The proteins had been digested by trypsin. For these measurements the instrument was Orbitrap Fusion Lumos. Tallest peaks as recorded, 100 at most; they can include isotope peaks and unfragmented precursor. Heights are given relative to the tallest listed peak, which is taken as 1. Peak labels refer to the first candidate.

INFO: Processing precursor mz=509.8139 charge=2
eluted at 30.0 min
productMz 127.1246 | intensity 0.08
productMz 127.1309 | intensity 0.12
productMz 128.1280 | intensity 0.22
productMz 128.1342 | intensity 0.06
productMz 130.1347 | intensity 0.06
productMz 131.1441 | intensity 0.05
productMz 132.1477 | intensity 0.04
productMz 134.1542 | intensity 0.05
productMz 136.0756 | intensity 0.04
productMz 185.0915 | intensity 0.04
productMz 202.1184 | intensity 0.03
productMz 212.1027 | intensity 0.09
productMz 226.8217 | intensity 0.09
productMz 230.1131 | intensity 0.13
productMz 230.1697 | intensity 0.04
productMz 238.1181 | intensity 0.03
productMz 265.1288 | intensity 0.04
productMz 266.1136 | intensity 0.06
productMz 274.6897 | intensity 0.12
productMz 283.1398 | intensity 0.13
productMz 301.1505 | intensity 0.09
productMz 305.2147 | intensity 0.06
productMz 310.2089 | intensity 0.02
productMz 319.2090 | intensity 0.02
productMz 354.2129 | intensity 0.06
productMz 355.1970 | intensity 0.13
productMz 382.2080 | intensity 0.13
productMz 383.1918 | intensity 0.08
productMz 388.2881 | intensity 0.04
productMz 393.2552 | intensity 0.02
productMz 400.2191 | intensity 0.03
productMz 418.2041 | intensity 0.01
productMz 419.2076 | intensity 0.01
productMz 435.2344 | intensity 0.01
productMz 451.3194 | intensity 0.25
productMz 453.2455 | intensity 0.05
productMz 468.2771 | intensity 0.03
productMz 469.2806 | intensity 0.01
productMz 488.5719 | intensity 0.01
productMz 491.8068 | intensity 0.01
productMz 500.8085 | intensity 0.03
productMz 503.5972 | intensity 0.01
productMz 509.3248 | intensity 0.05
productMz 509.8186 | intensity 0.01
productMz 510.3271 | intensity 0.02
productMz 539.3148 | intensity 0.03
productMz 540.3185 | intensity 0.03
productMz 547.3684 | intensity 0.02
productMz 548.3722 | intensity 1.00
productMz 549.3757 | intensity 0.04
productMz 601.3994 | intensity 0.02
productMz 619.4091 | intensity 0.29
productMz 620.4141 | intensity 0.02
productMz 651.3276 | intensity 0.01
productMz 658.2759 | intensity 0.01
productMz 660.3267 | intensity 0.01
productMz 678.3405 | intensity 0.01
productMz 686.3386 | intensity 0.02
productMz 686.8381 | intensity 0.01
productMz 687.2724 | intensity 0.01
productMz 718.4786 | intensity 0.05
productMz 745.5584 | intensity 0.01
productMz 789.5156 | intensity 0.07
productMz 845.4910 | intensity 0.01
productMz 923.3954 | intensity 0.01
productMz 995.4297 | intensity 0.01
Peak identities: 127.1246 = tag reporter, 127.1309 = tag reporter, 128.1280 = tag reporter, 128.1342 = tag reporter, 130.1347 = tag reporter, 131.1441 = tag reporter, 132.1477 = tag reporter, 134.1542 = tag reporter, 202.1184 = a2, 212.1027 = b2-H2O, 230.1131 = b2, 283.1398 = b3-H2O, 301.1505 = b3, 305.2147 = whole tag, 382.2080 = b4-H2O, 383.1918 = b4-NH3, 400.2191 = b4, 451.3194 = y1, 453.2455 = b5-H2O, 500.8085 = precursor-H2O^2, 548.3722 = y2, 549.3757 = y2 iso1, 601.3994 = y3-H2O, 619.4091 = y3, 620.4141 = y3 iso1, 718.4786 = y4, 789.5156 = y5
Possible identities:
1. QTAVAPK(tmtpro)	secure, 99%
Mods: a TMTpro tag on K7; Monoisotopic mass: 1017.6143 Da; Precursor error: -1.1 ppm; Backbone bonds with an ion: 5 of 6; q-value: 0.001; Residues whose order the peaks leave open: Q1-T2